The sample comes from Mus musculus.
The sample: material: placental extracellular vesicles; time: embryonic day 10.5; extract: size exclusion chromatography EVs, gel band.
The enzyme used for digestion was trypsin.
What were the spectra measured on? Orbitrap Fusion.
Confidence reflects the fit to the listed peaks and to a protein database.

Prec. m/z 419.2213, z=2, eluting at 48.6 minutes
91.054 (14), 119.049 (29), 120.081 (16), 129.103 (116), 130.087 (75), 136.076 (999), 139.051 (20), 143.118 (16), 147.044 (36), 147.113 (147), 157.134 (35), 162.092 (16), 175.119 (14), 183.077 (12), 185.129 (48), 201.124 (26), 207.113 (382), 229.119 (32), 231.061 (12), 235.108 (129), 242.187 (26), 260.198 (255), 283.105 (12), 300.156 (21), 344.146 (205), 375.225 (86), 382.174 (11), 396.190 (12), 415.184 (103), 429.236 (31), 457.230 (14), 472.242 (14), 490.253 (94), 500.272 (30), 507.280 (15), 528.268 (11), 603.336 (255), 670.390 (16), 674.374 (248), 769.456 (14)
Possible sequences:
1) YAVEDIK (99%)
Modified residues: none; Elemental formula: C38H60N8O13; Precursor mass error: +0.1 ppm; Protein: Amino acid transporter heavy chain SLC3A1 (Slc3a1, O55093); Residues: 174-180; Precursor neutral mass: 836.428 Da; Order taken from the database: V3-E4
Fragment assignments: 129.103 y1-H2O, 130.087 y1-NH3, 136.076 Y immonium, 147.113 y1, 201.124 int. VE-CO, 207.113 a2, 229.119 int. VE, 235.108 b2, 242.187 y2-H2O, 260.198 y2, 300.156 int. AVE, 344.146 int. VED, 375.225 y3, 415.184 int. AVED, 457.230 int. VEDI, 603.336 y5, 674.374 y6